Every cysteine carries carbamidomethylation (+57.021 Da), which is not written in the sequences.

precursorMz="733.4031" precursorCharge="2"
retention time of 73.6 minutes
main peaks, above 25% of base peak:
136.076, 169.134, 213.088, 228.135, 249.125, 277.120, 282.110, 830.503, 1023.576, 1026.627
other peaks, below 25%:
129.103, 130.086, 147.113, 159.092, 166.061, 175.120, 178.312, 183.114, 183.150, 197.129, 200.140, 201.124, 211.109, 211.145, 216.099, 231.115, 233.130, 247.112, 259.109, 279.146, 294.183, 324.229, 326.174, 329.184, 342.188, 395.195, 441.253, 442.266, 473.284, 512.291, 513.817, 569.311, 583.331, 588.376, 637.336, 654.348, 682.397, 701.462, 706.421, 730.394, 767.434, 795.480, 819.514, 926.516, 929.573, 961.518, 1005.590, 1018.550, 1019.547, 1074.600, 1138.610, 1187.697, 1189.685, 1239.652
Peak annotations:
mz,ion
147.113,y1
588.376,y5
701.462,y6
830.503,y7
929.573,y8
1026.627,y9
513.817,y9^2
1189.685,y10
277.120,b2
129.103,y1-H2O
130.086,y1-NH3
259.109,b2-H2O
249.125,a2
326.174,int PVE
442.266,int LTNL
654.348,int PVELTN
136.076,imm(Y)
Putative peptide: EFYPVELTNLLK
Assignment confidence: almost certain
Alternatives: none
Theoretical neutral mass: 1464.7864 Da
Intensity explained: 40%
Backbone bonds with an ion: 7 of 11
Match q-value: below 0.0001
Protein match: Transmembrane protein 97 (TMEM97, A0A6J2AXR2)
Taxon: Zalophus californianus
Measured neutral mass: 1464.792 Da
Stretches of unproven order: E1-F2, T8-L11
Apparently also in the isolation window: LNTDPMLLQFFK, charge 2, m/z 733.90; its peaks: b2 228.135, y2 294.183, b3 329.184, y3 441.253, y4 569.311, y5 682.397, y6 795.480, y8 1023.576, y9 1138.610, y10 1239.652

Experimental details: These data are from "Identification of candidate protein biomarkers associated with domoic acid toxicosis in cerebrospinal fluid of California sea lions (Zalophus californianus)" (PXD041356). Sample origin: Zalophus californianus. The sample: material: cerebrospinal fluid; setting: stranded animals in rehabilitation, collected post-mortem. Proteolysis was carried out with trypsin. Which instrument? Orbitrap Fusion Lumos.